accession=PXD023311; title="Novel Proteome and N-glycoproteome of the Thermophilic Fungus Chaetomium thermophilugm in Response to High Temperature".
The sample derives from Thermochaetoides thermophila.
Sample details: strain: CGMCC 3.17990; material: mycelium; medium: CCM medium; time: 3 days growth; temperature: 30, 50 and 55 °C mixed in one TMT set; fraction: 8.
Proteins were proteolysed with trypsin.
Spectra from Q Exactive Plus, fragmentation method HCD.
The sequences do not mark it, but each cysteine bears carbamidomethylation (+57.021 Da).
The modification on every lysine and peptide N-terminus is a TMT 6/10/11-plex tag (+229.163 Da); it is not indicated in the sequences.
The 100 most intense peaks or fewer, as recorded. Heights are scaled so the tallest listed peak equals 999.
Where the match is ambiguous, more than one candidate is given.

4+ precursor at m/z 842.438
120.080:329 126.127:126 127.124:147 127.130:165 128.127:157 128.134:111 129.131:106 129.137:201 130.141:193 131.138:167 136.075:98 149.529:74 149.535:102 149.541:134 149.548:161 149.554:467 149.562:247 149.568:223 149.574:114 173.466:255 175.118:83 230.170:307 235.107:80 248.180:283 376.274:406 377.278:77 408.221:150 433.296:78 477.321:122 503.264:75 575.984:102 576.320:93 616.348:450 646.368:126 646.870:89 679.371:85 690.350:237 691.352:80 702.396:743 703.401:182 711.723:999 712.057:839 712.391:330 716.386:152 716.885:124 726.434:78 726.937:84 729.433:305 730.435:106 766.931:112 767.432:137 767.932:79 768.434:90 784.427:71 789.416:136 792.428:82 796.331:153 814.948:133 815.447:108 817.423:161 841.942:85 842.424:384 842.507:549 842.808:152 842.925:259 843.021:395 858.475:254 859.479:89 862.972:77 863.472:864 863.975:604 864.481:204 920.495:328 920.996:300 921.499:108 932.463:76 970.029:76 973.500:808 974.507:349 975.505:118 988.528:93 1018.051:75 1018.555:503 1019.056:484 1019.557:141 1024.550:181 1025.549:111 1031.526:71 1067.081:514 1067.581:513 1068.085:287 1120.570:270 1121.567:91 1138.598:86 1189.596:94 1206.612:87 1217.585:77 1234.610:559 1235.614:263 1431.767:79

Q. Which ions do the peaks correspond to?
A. y1 +K = 376.274 | y4 +PND = 702.396 | y5 +D = 817.423 | y10(2+) = 814.948 | y11(2+) +P = 863.472 | y11(3+) = 575.984 | y12(2+) +N = 920.495 | y13(2+) +V = 970.029 | y14(2+) +P = 1018.555 | y14(3+) = 679.371 | y15(2+) +P = 1067.081 | y15(3+) = 711.723 | y21(4+) = 716.885 | b3 +EGS = 503.264 | b4 +L = 616.348 | b5 +L = 729.433 | b6 +E = 858.475 | b7 +D = 973.500 | b8 +F = 1120.570 | b9 +N = 1234.610 | b9-NH3 = 1217.585 | a9 = 1206.612 | internal-NPPV = 408.221 | imm(F) = 120.080 | cleaved tag = 230.170 | tag reporter = 126.127 | tag reporter = 127.124 | tag reporter = 127.130 | tag reporter = 128.127 | tag reporter = 128.134 | tag reporter = 129.131 | tag reporter = 129.137 | tag reporter = 130.141 | tag reporter = 131.138 | y1 M+1 = 377.278 | y11(3+) M+1 = 576.320 | y4 M+1 = 703.401 | y15(3+) M+1 = 712.057 | y15(3+) M+2 = 712.391 | b5 M+1 = 730.435 | y10(2+) M+1 = 815.447 | b6 M+1 = 859.479 | y11(2+) M+1 = 863.975 | y11(2+) M+2 = 864.481 | y12(2+) M+1 = 920.996 | y12(2+) M+2 = 921.499 | b7 M+1 = 974.507 | b7 M+2 = 975.505 | y14(2+) M+1 = 1019.056 | y14(2+) M+2 = 1019.557 | y15(2+) M+1 = 1067.581 | y15(2+) M+2 = 1068.085 | b8 M+1 = 1121.567 | b9 M+1 = 1235.614

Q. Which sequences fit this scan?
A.
#1 EGSLLEDFNPPVNPPKEIDDPNDK	probable, 90%